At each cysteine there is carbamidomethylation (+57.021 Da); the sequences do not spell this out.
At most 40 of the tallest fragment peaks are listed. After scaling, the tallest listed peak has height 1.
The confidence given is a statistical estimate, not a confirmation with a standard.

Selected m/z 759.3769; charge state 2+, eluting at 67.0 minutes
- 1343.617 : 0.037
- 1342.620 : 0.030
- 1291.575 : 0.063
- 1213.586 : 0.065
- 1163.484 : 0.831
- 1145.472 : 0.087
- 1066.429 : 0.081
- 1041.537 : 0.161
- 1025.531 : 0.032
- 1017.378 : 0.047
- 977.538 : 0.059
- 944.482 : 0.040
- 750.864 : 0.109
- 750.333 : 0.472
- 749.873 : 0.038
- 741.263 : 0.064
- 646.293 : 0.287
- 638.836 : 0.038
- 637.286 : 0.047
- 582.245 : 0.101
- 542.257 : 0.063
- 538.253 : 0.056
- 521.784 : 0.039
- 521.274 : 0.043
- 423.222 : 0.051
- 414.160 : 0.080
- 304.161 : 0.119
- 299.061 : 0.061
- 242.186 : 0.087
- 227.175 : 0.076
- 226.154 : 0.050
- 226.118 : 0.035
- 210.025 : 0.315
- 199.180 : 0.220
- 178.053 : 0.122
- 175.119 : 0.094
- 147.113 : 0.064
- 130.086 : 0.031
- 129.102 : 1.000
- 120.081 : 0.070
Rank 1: IIKPGGSDPDDFEK 99%
Formula: C67H104N16O24
Error: -1.1 ppm
Backbone bonds with an ion: 7 of 13
Observed mass: 1516.739 Da
Matched peaks:
y1 +K 147.113
y3 +FE 423.222
y4 +D 538.253
y6 +PD 750.333
y10 1066.429
y11 +P 1163.484
y11^2 582.245
y12 +K 1291.575
y12^2 646.293
b2 +II 227.175
y1-H2O 129.102
y1-NH3 130.086
y11-H2O 1145.472
y12-H2O^2 637.286
a2 199.180
p-NH3^2 750.864
KP internal 226.154
IK internal 242.186
PGGSD internal 414.160
immonium F 120.081

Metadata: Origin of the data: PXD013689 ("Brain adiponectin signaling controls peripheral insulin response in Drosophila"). Species sampled: Drosophila melanogaster. The sample: material: whole larvae lysate; extract: anti-Myc immunoprecipitation. Digested with trypsin. Which instrument? Q Exactive.